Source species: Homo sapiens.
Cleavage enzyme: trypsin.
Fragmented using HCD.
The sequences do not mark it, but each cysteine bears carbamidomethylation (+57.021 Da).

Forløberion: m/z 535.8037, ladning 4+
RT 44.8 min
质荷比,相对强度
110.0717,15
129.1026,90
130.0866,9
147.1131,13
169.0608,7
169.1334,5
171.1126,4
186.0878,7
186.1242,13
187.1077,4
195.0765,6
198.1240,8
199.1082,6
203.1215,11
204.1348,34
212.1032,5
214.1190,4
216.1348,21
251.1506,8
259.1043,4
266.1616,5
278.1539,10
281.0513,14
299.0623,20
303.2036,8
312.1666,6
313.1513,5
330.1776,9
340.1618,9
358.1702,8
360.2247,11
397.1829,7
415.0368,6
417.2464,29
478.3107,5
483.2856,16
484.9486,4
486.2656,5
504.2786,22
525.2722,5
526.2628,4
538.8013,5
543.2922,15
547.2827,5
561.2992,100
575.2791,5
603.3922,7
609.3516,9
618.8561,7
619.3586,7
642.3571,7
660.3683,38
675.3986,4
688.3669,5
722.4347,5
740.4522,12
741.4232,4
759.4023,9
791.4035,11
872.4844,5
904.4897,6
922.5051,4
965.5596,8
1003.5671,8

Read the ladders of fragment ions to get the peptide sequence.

Precursor m/z 535.8037 at 4+ works out to 2139.186 Da neutral mass.

With water plus a proton (19.018) as the starting point, the y ladder from the C-terminus reads:
y1 147.1131: +128.0953 = K
y2 204.1348: +57.0217 = G
y3 303.2036: +99.0688 = V
y4 360.2247: +57.0211 = G
y5 417.2464: +57.0217 = G
y6 504.2786: +87.0322 = S
y7 561.2992: +57.0206 = G
y8 660.3683: +99.0691 = V
y9 791.4035: +131.0352 = M
y10 904.4897: +113.0862 = L/I
y11 1003.5671: +99.0774 = V
Mass difference, last y ion to MH+: 1136.63 = an unresolved gap

b-ion series, N-terminus onward, starting at 1.007 (a proton):
b2 216.1348: +215.1275 = possibly K + S (order not shown)
b? 575.2791: +359.1443 = an unresolved gap
b? 688.3669: +113.0878 = L/I
b? 759.4023: +71.0354 = A
b? 872.4844: +113.0821 = L/I

From b 872.4844, y 1003.5671 and the neutral mass: 265.15 = possibly H + K (order not shown)

Partial sequence: [gap 215.1275][gap 359.1443]LAL[gap 265.15]VLMVGSGGVGK. Any L could be I.

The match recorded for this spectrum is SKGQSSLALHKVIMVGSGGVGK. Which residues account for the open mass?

SK accounts for the 215.1275 gap (calc. 215.127).
GQSS accounts for the 359.1443 gap (calc. 359.144).
HK accounts for the 265.15 gap (calc. 265.154).
Its calculated mass is 2139.183 Da, and the precursor gives 2139.186.

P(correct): 99%
Peak labels:
110.0717	immonium H
129.1026	y1-H2O
130.0866	y1-NH3
147.1131	y1
186.0878	GQ internal
186.1242	y2-H2O
187.1077	y2-NH3
198.1240	b2-H2O
199.1082	b2-NH3
204.1348	y2
214.1190	GGV internal
216.1348	b2
251.1506	LH internal
259.1043	GSGG internal
266.1616	HK internal
303.2036	y3
360.2247	y4
417.2464	y5
478.3107	LHKV internal
484.9486	y15(3+)
486.2656	y6-H2O
504.2786	y6
543.2922	y7-H2O
547.2827	a6
561.2992	y7
575.2791	b6
618.8561	b12(2+)
619.3586	b12(2+)+i
642.3571	y20(3+)
660.3683	y8
675.3986	b13(2+)
688.3669	b7
759.4023	b8
791.4035	y9
872.4844	b9
904.4897	y10
1003.5671	y11